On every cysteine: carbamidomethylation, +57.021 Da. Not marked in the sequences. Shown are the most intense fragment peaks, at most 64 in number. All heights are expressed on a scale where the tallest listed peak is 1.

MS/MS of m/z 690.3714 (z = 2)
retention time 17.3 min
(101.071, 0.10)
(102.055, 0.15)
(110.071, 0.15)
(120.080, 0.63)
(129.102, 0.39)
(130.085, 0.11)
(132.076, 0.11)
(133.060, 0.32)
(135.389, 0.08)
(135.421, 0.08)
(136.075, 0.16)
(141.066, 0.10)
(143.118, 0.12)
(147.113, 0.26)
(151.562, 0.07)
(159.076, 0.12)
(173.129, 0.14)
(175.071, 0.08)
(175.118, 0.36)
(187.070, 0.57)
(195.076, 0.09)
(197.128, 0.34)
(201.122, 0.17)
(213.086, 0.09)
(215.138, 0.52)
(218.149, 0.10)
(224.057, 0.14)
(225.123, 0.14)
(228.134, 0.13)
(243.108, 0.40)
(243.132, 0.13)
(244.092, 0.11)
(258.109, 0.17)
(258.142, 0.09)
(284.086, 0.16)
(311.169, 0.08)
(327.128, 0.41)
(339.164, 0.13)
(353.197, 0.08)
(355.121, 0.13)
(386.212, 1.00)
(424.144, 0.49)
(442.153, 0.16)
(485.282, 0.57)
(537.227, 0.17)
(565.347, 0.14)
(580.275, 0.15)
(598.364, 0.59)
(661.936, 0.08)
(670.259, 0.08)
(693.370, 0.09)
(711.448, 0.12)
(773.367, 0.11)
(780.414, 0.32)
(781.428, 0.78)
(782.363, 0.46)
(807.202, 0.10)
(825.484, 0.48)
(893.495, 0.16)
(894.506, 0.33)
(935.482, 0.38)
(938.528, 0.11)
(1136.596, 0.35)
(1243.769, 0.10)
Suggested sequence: (-17.03)-QGDASINIIVPNR (high)
Mods: cyclisation to pyroglutamate on the N-terminus; Chemical formula: C59H98N18O20; Mass error: +5.6 ppm; Matched intensity: 37%; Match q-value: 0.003; Observed mass: 1378.728 Da
Assigned peaks: 175.118 y1, 386.212 y3, 485.282 y4, 598.364 y5, 711.448 y6, 825.484 y7, 284.086 b3, 355.121 b4, 442.153 b5, 782.363 b8, 424.144 b5-H2O, 537.227 b6-H2O, 141.066 a2, 327.128 a4, 244.092 internal GDA, 311.169 internal VPN, 101.071 imm Q

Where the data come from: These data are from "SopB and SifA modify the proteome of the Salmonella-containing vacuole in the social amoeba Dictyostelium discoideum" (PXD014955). Species in the dataset: Dictyostelium discoideum and Salmonella enterica subsp. enterica serovar Typhimurium str. 14028S. The sample: fraction: gel slice 4. Proteolysis: trypsin. The instrument was Q Exactive, and the fragmentation method was HCD.